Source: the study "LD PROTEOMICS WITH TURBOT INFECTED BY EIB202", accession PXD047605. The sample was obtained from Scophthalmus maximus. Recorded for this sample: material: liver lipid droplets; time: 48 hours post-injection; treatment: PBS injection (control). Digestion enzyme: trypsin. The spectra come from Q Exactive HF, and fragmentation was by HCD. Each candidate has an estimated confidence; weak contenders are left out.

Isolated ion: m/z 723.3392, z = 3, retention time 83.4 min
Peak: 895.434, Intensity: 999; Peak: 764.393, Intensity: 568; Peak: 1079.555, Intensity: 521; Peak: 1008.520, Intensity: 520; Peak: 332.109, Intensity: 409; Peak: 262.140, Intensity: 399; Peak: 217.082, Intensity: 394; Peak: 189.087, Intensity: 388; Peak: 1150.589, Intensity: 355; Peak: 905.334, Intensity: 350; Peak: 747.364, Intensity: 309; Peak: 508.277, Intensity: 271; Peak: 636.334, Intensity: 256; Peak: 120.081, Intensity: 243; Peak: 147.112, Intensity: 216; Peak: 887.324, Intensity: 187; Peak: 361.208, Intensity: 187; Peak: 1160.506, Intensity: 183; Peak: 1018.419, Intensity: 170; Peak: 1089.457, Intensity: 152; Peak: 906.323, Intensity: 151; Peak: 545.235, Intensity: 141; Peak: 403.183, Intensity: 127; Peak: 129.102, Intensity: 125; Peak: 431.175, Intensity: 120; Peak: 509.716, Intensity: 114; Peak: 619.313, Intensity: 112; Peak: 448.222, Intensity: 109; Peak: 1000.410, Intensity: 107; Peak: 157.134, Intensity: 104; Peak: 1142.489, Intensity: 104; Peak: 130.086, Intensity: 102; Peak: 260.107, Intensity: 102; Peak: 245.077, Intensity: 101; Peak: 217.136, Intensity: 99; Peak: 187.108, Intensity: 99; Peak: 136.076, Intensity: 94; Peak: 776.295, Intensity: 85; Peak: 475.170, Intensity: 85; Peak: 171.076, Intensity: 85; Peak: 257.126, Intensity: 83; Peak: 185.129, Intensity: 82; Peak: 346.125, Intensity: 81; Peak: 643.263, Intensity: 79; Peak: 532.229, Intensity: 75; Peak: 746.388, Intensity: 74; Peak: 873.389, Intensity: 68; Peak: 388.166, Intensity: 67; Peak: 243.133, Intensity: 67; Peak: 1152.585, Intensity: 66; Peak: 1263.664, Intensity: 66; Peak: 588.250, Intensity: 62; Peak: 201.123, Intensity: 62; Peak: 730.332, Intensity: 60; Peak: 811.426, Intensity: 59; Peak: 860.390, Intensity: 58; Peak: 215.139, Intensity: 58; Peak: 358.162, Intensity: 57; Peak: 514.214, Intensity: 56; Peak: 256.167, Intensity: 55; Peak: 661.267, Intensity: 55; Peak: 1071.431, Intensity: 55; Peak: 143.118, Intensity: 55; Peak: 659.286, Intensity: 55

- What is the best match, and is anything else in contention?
  - SEDVTEDELAALMQQFVDK (confidence 0.99)

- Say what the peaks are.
  895.434 y7+, 764.393 y6+, 1079.555 y9+, 1008.520 y8+, 332.109 b3+, 262.140 y2+, 217.082 b2+, 189.087 a2+, 1150.589 y10+, 905.334 b8+, 747.364 y6-NH3+, 508.277 y4+, 636.334 y5+, 120.081 immonium F, 147.112 y1+, 887.324 b8-H2O+, 361.208 y3+, 1160.506 b11+, 1018.419 b9+, 1089.457 b10+, 403.183 a4+, 129.102 y1-H2O+, 431.175 b4+, 619.313 y5-NH3+, 448.222 y7++, 1000.410 b9-H2O+, 157.134 internal LA-CO, 1142.489 b11-H2O+, 130.086 y1-NH3+, 260.107 internal MQ, 245.077 internal ED, 776.295 b7+, 475.170 internal TEDE, 257.126 internal QQ, 185.129 internal LA, 346.125 internal TED, 643.263 b6-H2O+, 532.229 b5+, 746.388 y6-H2O+, 388.166 internal MQQ, 243.133 internal EL, 1263.664 y11+, 201.123 internal VT, 215.139 internal EL-CO, 358.162 internal DEL, 514.214 b5-H2O+, 256.167 internal LAA, 661.267 b6+

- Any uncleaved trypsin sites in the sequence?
  Missed sites: 0.

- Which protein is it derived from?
  Carbonyl reductase (A0A8D2ZTY6), residues 158 to 176 (shared; other genes: 3).

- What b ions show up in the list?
  b2, b3, b4, b5, b6, b7, b8, b9, b10 and b11.

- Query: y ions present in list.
  y1, y2, y3, y4, y5, y6, y7, y8, y9, y10 and y11.